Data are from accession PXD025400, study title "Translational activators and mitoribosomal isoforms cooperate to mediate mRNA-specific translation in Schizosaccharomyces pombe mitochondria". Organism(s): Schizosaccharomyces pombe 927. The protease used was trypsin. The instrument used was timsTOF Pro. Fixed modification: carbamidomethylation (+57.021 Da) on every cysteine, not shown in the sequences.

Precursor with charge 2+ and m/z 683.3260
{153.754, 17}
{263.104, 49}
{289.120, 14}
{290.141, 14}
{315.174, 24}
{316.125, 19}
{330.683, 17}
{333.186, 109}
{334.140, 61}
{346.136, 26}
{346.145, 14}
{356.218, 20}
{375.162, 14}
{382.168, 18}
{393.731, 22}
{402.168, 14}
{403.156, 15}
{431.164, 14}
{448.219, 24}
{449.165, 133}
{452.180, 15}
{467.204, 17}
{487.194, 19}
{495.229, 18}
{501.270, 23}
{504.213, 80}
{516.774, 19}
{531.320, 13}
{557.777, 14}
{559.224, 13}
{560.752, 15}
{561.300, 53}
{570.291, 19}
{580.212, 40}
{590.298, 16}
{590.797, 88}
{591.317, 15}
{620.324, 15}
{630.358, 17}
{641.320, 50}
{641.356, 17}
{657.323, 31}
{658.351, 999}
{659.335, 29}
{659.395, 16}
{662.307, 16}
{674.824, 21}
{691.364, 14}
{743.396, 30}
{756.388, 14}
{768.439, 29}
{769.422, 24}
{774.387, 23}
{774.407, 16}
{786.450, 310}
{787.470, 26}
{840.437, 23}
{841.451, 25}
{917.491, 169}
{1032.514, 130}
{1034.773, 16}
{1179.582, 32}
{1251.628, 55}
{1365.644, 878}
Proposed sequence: DAFDMKPLDASR
Reliability: firm, 99%
Modified residues: none
Theoretical neutral mass: 1364.6395 Da
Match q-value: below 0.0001
Source protein: Cytochrome c oxidase subunit 4, mitochondrial (cox4, P79010)
Protein positions: 88-99
Precursor neutral mass: 1364.637 Da
Stretches of unproven order: D1-A2, A10-R12
Identified fragments: [(263.104, "internal FD"), (315.174, "y(3)-H2O+"), (316.125, "b(3)-H2O+"), (333.186, "y(3)+"), (334.140, "b(3)+"), (346.145, "b(6)-NH3++"), (393.731, "y(7)++"), (431.164, "b(4)-H2O+"), (448.219, "y(4)+"), (449.165, "b(4)+"), (561.300, "y(5)+"), (580.212, "b(5)+"), (590.298, "y(10)++"), (641.320, "y(6)-NH3+"), (658.351, "y(6)+"), (674.824, "p-NH3++"), (768.439, "y(7)-H2O+"), (769.422, "y(7)-NH3+"), (786.450, "y(7)+"), (917.491, "y(8)+"), (1032.514, "y(9)+"), (1179.582, "y(10)+"), (1365.644, "p+")]